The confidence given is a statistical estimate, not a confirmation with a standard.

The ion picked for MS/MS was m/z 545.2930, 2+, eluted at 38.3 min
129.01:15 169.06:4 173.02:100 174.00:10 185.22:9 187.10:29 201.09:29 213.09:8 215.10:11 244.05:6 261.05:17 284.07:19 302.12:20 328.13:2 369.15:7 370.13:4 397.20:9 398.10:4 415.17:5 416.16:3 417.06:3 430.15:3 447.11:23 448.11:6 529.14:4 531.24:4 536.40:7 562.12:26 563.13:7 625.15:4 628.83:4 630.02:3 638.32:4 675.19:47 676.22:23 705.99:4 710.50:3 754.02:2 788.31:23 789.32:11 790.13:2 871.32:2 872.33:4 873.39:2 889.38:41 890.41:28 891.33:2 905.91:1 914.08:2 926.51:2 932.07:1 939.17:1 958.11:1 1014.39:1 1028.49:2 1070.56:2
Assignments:
- y1-H2O, 129.01
- a2, 173.02
- b2, 201.09
- y2-NH3, 244.05
- y2, 261.05
- b3-H2O, 284.07
- b3, 302.12
- b4-H2O, 397.20
- b4, 415.17
- y4-NH3, 430.15
- y4, 447.11
- y4 isotope, 448.11
- precursor-H2O++, 536.40
- y5, 562.12
- y5 isotope, 563.13
- y6, 675.19
- y6 isotope, 676.22
- y7, 788.31
- y7 isotope, 789.32
- y8-H2O, 871.32
- y8-NH3, 872.33
- y8-NH3 isotope, 873.39
- y8, 889.38
- y8 isotope, 890.41
What it could be:
- SLTLLDGENK 99%
Modifications: none
Formula: C46H80N12O18
Precursor error: +0.1 ppm
Matched intensity: 77%
Bond coverage: 6 of 9
Precursor neutral mass: 1088.571 Da
Order taken from the database: S1-L2, G7-E8, N9-K10

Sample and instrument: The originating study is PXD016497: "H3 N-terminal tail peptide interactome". The sample material stems from Xenopus laevis. Experimental condition: material: egg extract; extract: biotinylated H3.3 N-terminal tail peptide pull-down, streptavidin beads. Proteolysis was carried out with trypsin. Spectra were recorded on Orbitrap Fusion using HCD fragmentation. Expect fragment mass errors of up to 0.5 m/z.